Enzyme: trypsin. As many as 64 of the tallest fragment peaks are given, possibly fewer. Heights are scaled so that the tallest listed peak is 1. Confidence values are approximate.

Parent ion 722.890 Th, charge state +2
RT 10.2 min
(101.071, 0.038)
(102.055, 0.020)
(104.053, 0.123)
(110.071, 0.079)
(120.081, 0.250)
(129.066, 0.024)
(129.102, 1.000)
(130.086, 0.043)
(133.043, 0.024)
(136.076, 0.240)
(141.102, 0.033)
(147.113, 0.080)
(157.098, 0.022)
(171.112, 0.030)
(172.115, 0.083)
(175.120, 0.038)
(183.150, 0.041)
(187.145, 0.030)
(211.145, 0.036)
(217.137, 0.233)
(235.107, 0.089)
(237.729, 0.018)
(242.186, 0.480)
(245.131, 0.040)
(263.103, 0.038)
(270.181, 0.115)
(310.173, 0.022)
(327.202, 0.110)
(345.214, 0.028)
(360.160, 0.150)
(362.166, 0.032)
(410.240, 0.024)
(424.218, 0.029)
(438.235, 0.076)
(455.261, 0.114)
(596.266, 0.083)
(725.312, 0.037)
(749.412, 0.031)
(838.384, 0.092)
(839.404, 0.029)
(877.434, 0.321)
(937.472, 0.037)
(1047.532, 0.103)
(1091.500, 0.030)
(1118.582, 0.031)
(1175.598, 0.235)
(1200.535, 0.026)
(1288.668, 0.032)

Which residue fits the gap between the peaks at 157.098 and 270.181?
Spacing 113.083 -> leucine or isoleucine (L/I), residue mass 113.084.

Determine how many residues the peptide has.
Peptide length = 14 residues.

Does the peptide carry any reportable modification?
Yes, it carries carbamidomethylation on the N-terminus and carbamidomethylation on C10.

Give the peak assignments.
int. GA-CO	101.071
imm(F)	120.081
int. GA	129.066
a1	129.102
imm(C(cam))	133.043
b1	157.098
int. IG	171.112
y1	175.120
int. LP-CO	183.150
int. LP	211.145
a2	242.186
b2	270.181
b3	327.202
b5	455.261
y5	596.266
y8	877.434
y10	1047.532
y11	1118.582
y12	1175.598
y13	1288.668

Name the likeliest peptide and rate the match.
(cam)-VIGAGLPLAC(cam)FGGR 85%

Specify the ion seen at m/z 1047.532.
The peak at m/z 1047.532 belongs to y10, i.e. the last 10 residues (GLPLACFGGR), charge 1+.

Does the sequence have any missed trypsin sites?
Missed cleavages: none.